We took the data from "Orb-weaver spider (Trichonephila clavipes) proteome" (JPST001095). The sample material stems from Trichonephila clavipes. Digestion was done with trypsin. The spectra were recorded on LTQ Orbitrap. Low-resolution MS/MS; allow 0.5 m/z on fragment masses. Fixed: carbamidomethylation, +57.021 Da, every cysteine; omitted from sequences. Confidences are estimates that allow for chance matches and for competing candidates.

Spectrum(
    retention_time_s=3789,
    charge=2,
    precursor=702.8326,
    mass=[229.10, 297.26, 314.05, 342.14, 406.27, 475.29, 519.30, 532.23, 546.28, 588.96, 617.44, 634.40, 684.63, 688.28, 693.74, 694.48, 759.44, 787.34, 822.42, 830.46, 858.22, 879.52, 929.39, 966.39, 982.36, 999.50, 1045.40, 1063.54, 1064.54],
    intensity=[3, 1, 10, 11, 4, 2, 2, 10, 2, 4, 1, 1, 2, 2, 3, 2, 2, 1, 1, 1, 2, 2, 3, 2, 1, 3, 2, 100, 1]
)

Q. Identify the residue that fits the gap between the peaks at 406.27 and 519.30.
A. Delta = 113.03; match: leucine or isoleucine (L/I) (residue mass 113.08).

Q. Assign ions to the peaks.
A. 406.27 y4, 519.30 y5 +I, 879.52 y9, 966.39 y10 +S, 1063.54 y11 +P, 532.23 y11^2+, 588.96 y12^2+ +I, 229.10 b3 +GGN, 342.14 b4 +I, 999.50 b11, 314.05 a4, 693.74 precursor-H2O^2+, 1064.54 y11 M+1

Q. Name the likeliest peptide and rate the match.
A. {"GGNIPSGGMDISSGR": 0.99}

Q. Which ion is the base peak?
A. The peak at m/z 1063.54 is assigned to y11, which represents the last 11 residues (PSGGMDISSGR), charge 1+.

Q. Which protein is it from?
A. Spider silk-constituting element SpiCE-NMi1 (SpiCE-NMi1, A0A8X6WI55), residues 391 to 405.

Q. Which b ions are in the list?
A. b3, b4 and b11.

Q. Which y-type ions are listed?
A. y4, y5, y9, y10, y11 and y12.